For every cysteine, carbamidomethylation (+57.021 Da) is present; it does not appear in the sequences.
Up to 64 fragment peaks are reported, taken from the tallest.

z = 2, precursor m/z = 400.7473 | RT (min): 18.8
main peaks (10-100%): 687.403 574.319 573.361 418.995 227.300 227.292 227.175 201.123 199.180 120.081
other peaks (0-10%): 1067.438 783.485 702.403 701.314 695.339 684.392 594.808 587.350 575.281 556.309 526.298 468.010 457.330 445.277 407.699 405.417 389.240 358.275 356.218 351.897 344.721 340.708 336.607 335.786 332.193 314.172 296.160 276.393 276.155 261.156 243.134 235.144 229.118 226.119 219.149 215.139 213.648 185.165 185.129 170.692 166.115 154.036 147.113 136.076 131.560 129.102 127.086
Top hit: IIEIANK
P(correct): 99%
PTMs: none
Calculated monoisotopic mass: 799.4804 Da
Cleavages seen: 6 of 6
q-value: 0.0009
Protein match: Myeloid cell nuclear differentiation antigen (MNDA, P41218)
Taxon: Homo sapiens
Measured neutral mass: 799.480 Da
Identified fragments: y1-18 129.10, y1 147.11, a2 199.18, b2 227.18, y2 261.16, int(EIA-18) 296.16, int(EIA) 314.17, y3 332.19, b3 356.22, y4 445.28, y5-18 556.31, y5 574.32, y6 687.40

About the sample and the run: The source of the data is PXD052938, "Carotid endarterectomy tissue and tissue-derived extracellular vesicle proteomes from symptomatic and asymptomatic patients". Sample species: Homo sapiens. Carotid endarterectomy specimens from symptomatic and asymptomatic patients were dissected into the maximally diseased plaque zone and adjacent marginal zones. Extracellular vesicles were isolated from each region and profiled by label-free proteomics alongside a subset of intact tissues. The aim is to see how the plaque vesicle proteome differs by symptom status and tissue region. enzyme=trypsin. The peptide ions were fragmented by HCD; the mass spectrometer was Orbitrap Exploris 480.